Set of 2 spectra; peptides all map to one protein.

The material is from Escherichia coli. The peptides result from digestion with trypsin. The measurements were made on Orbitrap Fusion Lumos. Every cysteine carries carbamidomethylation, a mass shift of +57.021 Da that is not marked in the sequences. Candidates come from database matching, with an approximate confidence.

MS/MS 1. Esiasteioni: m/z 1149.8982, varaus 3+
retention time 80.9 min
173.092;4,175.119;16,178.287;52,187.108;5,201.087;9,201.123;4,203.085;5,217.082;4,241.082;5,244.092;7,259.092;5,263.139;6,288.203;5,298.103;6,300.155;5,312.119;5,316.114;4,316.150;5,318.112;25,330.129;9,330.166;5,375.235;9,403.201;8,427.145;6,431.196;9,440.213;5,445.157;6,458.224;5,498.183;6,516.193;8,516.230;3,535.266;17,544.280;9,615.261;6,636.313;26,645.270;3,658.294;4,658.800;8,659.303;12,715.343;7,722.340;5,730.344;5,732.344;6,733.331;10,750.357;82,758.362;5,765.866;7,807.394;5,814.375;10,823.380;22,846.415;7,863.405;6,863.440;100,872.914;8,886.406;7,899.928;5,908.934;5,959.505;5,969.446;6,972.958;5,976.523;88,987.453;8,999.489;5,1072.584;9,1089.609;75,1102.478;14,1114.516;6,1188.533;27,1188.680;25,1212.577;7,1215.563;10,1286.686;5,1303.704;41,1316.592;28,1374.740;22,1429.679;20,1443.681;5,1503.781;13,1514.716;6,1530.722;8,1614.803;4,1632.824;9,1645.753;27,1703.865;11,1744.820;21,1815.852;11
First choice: MADLLDATHGYQLTDVAEEADVLLLNTCSIR
Reliability: almost certain
Interpreted peaks:
- 175.119: y1+
- 288.203: y2+
- 375.235: y3+
- 535.266: y4+
- 636.313: y5+
- 750.357: y6+
- 863.440: y7+
- 976.523: y8+
- 1089.609: y9+
- 1188.680: y10+
- 1303.704: y11+
- 1374.740: y12+
- 1503.781: y13+
- 1632.824: y14+
- 1703.865: y15+
- 203.085: b2+
- 318.112: b3+
- 431.196: b4+
- 544.280: b5+
- 659.303: b6+
- 730.344: b7+
- 1188.533: b11+
- 1316.592: b12+
- 658.800: b12++
- 1429.679: b13+
- 715.343: b13++
- 1530.722: b14+
- 765.866: b14++
- 1645.753: b15+
- 823.380: b15++
- 1744.820: b16+
- 872.914: b16++
- 1815.852: b17+
- 972.958: b18++
- 732.344: y6-H2O+
- 733.331: y6-NH3+
- 846.415: y7-NH3+
- 959.505: y8-NH3+
- 1072.584: y9-NH3+
- 1286.686: y11-NH3+
- 1614.803: y14-H2O+
- 814.375: b15-H2O++
- 403.201: a4+
- 173.092: int. AT
- 201.087: int. AE
- 201.123: int. SI
- 217.082: int. TD
- 241.082: int. EE-H2O
- 259.092: int. EE
- 298.103: int. EAD-H2O
- 300.155: int. ADL
- 312.119: int. AEE-H2O
- 316.114: int. EAD
- 316.150: int. TDV
- 330.129: int. AEE
- 330.166: int. LTD
- 445.157: int. EEAD
- 458.224: int. QLTD

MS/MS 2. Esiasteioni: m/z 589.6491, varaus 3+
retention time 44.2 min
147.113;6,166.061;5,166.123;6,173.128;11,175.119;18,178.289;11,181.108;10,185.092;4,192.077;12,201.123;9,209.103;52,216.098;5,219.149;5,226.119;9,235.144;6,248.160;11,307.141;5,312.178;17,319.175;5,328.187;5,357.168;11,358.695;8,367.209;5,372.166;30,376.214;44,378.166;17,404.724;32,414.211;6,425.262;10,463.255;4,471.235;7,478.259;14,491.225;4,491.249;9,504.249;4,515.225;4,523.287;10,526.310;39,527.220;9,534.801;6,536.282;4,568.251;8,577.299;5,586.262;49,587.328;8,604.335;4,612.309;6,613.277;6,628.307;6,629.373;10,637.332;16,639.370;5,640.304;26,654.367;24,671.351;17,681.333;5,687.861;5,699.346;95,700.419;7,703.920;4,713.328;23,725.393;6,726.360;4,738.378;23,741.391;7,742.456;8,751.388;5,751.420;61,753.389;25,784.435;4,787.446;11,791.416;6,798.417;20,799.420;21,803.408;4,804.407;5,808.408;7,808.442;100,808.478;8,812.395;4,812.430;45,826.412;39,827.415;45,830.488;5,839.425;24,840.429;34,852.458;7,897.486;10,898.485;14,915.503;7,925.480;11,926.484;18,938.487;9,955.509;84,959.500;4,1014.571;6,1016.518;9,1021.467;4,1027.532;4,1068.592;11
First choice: AHYVDIIFGPQTLHR
Reliability: almost certain
Interpreted peaks:
- 175.119: y1+
- 312.178: y2+
- 425.262: y3+
- 526.310: y4+
- 654.367: y5+
- 751.420: y6+
- 376.214: y6++
- 808.442: y7+
- 404.724: y7++
- 955.509: y8+
- 478.259: y8++
- 1068.592: y9+
- 534.801: y9++
- 209.103: b2+
- 372.166: b3+
- 471.235: b4+
- 586.262: b5+
- 699.346: b6+
- 812.430: b7+
- 959.500: b8+
- 1016.518: b9+
- 319.175: y5-NH3++
- 367.209: y6-H2O++
- 791.416: y7-NH3+
- 938.487: y8-NH3+
- 568.251: b5-H2O+
- 681.333: b6-H2O+
- 612.309: b11-H2O++
- 181.108: a2+
- 671.351: a6+
- 784.435: a7+
- 226.119: int. PQ
- 328.187: int. VDI
- 378.166: int. YVD
- 491.249: int. YVDI
- 515.225: int. HYVD

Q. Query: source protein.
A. tRNA-2-methylthio-N(6)-dimethylallyladenosine synthase (miaB, P0AEI3).

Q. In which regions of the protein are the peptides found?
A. MADLLDATHGYQLTDVAEEADVLLLNTCSIR (22-52), AHYVDIIFGPQTLHR (96-110).

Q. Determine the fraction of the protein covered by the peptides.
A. A total of 46 of 474 residues (10%).